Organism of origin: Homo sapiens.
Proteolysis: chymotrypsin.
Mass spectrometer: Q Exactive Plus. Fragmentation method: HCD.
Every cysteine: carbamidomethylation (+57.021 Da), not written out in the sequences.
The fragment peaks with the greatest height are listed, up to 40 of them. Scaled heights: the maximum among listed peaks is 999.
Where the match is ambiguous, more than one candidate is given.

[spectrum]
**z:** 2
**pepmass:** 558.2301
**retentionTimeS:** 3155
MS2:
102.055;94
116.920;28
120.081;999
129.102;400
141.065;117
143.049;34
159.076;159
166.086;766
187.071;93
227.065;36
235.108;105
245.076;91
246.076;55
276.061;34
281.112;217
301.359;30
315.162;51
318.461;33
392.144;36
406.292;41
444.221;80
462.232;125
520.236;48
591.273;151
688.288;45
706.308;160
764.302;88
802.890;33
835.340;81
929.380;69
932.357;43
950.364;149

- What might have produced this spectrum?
  GEKFEDEN[+0.9840]F
Match probability: 99%

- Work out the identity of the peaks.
  120.08  imm. F
166.09  y1
281.11  y2
706.31  b6
159.08  a2
591.27  b5
950.36  b8
462.23  b4
102.06  imm. E
187.07  b2
245.08  int(ED)
835.34  b7
444.22  b4-H2O
929.38  y7
315.16  b3
520.24  int(KFED)
688.29  b6-H2O
932.36  b8-H2O
227.07  int(ED-H2O)
392.14  y3-H2O

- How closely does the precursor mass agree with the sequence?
  Expected m/z 558.2300; deviation +0.1 ppm.

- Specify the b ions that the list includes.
  b2, b3, b4, b5, b6, b7 and b8.

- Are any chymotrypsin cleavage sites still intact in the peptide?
  Yes; the enzyme missed 1, after F4.

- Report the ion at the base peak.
  The peak at m/z 120.081 comes from imm. F, that is, the immonium ion of phenylalanine.